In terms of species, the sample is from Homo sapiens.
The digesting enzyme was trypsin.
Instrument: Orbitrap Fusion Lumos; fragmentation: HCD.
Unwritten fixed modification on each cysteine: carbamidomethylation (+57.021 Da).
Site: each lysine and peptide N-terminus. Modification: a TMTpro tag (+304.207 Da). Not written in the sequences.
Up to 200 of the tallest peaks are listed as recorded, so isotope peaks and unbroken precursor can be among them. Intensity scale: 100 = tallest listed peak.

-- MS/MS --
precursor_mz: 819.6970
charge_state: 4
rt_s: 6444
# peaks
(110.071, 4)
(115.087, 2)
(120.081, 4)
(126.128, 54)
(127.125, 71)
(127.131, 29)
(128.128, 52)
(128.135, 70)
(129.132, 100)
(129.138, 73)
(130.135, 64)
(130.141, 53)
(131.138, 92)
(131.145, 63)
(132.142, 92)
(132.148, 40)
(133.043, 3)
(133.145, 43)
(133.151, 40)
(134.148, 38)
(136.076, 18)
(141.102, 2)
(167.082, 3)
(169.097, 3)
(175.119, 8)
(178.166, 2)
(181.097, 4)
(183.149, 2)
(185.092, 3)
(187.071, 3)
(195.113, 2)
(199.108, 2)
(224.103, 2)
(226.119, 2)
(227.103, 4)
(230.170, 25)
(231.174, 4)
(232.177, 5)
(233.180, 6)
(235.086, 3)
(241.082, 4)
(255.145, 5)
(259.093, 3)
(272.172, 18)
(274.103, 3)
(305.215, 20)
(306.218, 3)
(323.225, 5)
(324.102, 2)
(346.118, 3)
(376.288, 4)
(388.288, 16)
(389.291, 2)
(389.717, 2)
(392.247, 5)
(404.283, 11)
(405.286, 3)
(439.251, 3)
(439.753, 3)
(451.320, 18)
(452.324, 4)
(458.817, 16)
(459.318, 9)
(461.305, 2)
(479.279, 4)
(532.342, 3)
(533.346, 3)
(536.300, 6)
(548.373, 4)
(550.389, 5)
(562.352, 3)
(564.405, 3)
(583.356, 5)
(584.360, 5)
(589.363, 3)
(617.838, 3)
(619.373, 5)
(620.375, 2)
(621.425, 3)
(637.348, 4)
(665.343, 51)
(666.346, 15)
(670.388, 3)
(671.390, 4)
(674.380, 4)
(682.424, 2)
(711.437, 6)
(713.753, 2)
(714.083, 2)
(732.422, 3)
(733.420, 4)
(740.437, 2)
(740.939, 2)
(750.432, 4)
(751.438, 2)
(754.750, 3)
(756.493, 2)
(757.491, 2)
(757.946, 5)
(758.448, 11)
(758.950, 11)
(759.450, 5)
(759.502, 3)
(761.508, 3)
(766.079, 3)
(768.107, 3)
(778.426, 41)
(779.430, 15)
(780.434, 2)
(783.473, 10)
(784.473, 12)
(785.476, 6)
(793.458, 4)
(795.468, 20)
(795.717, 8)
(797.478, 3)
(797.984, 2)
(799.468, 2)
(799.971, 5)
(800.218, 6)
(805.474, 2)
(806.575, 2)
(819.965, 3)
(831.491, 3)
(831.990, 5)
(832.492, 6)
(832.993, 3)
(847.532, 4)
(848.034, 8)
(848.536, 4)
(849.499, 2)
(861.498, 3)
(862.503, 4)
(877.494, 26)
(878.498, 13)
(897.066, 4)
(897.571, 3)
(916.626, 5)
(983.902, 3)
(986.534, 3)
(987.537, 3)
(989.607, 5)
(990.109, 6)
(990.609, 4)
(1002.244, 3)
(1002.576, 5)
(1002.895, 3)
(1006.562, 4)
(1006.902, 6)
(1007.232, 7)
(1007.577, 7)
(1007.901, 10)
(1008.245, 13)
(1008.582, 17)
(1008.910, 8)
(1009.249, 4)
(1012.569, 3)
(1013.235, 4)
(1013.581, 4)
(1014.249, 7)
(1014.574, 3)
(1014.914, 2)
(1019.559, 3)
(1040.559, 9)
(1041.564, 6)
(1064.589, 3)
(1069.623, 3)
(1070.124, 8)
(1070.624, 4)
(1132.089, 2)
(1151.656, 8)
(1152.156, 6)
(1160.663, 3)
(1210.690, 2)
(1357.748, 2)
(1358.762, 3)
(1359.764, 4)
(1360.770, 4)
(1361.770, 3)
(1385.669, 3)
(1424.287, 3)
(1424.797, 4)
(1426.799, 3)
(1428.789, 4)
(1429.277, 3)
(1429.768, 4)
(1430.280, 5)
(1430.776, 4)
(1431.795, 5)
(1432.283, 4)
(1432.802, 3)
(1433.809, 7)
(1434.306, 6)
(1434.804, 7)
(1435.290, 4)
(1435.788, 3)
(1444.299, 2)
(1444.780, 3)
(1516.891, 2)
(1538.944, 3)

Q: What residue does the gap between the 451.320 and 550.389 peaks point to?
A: The observed gap, 99.069, agrees with the residue mass of valine (V), 99.068.

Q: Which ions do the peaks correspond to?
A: 451.320 = y1; 550.389 = y2; 916.626 = y5; 458.817 = y5²⁺; 392.247 = b1; 479.279 = b2; 536.300 = b3; 665.343 = b4; 778.426 = b5; 877.494 = b6; 1040.559 = b7; 1385.669 = b10; 847.532 = y9-H3PO4²⁺; 897.066 = y10-H3PO4²⁺; 989.607 = y12-H3PO4²⁺; 1069.623 = y13-H3PO4²⁺; 637.348 = a4; 750.432 = a5; 849.499 = a6; 1012.569 = a7; 274.103 = SGE internal; 346.118 = CGQ internal; 120.081 = imm F; 133.043 = imm C(cam); 136.076 = imm Y; 305.215 = intact tag; 126.128 = reporter ion; 127.125 = reporter ion; 127.131 = reporter ion; 128.128 = reporter ion; 128.135 = reporter ion; 129.132 = reporter ion; 129.138 = reporter ion; 130.135 = reporter ion; 130.141 = reporter ion; 131.138 = reporter ion; 131.145 = reporter ion; 132.142 = reporter ion; 132.148 = reporter ion; 133.145 = reporter ion; 133.151 = reporter ion; 134.148 = reporter ion; 306.218 = intact tag isotope; 452.324 = y1 isotope; 459.318 = y5²⁺ isotope; 666.346 = b4 isotope; 751.438 = a5 isotope; 779.430 = b5 isotope; 780.434 = b5 2nd isotope; 848.034 = y9-H3PO4²⁺ isotope; 848.536 = y9-H3PO4²⁺ 2nd isotope; 878.498 = b6 isotope; 897.571 = y10-H3PO4²⁺ isotope; 990.109 = y12-H3PO4²⁺ isotope; 990.609 = y12-H3PO4²⁺ 2nd isotope; 1041.564 = b7 isotope

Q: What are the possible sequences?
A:
1. SSGEIVYCGQVFEKS[+79.9663]PLRVK (99%)

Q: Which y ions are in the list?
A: y1, y2 and y5.

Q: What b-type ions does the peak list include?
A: b1, b2, b3, b4, b5, b6, b7 and b10.

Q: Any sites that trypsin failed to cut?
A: 2 missed: after K14 and R18.